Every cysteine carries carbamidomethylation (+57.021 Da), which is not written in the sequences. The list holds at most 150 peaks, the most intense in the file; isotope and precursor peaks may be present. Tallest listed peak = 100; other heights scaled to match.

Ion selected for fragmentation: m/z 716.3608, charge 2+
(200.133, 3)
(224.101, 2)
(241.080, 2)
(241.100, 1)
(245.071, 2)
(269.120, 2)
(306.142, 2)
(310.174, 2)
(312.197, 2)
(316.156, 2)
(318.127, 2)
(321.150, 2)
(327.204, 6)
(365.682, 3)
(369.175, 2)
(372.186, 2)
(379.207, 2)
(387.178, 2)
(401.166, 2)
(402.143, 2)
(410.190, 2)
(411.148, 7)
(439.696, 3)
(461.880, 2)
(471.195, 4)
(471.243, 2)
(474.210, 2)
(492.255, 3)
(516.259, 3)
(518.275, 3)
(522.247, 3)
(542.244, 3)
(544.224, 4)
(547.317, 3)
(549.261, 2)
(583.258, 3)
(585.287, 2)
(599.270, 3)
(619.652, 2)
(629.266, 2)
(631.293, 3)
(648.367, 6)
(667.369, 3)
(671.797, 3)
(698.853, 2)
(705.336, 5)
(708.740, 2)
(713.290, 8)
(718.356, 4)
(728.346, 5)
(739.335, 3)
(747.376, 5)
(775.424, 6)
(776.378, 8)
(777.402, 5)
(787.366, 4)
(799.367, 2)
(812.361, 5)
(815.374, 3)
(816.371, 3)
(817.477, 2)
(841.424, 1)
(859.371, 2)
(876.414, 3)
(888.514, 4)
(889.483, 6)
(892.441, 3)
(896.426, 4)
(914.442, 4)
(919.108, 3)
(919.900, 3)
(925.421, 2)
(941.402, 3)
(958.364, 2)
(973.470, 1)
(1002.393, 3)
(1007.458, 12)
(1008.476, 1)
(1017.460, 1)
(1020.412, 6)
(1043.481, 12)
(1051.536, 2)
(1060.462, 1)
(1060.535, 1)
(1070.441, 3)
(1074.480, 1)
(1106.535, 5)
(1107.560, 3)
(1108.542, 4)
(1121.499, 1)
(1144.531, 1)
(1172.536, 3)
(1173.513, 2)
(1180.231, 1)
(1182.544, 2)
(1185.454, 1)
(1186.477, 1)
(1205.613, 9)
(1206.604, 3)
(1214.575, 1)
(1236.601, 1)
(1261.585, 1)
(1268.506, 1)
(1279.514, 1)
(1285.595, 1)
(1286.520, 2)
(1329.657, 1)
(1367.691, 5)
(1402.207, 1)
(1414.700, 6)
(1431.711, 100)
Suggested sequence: M[Oxidation]VNS[Dehydrated]NLASVEELK - 0.35
Neutral mass: 1430.707 Da
Fragment annotation:
518.275,y4
775.424,y7
888.514,y8
544.224,b5
728.346,b7
815.374,b8
914.442,b9
1043.481,b10
1172.536,b11
1285.595,b12
379.207,y7-18^2
896.426,b9-18
1144.531,a11
816.371,b8 iso1

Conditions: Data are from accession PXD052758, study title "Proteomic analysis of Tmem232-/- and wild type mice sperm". Species of origin: Mus musculus. Recorded for this sample: material: sperm from caudal epididymis; time: 8 weeks old; multiplexed genotypes: Tmem232 knockout and wild type. The proteins underwent trypsin digestion. What were the spectra measured on? timsTOF Pro. Peaks come from MaxQuant's processed lists, in which most multiply charged fragments are given as 1+.